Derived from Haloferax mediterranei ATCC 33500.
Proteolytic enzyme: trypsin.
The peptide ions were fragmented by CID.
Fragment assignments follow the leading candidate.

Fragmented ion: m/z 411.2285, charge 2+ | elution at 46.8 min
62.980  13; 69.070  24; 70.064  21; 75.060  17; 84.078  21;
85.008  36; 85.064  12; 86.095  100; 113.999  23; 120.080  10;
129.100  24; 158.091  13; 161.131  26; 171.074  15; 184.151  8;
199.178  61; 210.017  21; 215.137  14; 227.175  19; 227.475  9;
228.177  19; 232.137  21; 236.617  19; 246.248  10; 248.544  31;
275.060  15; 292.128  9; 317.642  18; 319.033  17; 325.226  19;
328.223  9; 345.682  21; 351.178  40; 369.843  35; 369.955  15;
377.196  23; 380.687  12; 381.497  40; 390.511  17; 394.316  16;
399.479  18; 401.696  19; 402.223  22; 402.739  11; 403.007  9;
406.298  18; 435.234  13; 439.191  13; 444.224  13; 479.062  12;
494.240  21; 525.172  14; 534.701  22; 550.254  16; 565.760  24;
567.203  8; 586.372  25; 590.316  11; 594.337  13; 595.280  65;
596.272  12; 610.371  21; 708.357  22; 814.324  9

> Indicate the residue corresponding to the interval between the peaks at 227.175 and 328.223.
Subtraction gives 101.048, which matches the residue mass of threonine (T) (101.048).

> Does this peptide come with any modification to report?
No modification to report.

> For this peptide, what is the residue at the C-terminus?
R, that is, arginine.

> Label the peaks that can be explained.
232.137 y2 +GR | 494.240 y4 +FD | 595.280 y5 +T | 708.357 y6 +L | 227.175 b2 +LL | 328.223 b3 +T | 590.316 b5 +FD | 158.091 y1-NH3 | 345.682 y6-H2O++ | 199.178 a2 | 402.223 parent-H2O++ | 86.095 imm. L/I | 120.080 imm. F

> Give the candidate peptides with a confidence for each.
LLTFDGR (95%)

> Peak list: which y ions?
y2, y4, y5 and y6.

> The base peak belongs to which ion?
mz=86.095; ion=imm. L/I; description=the immonium ion of leucine or isoleucine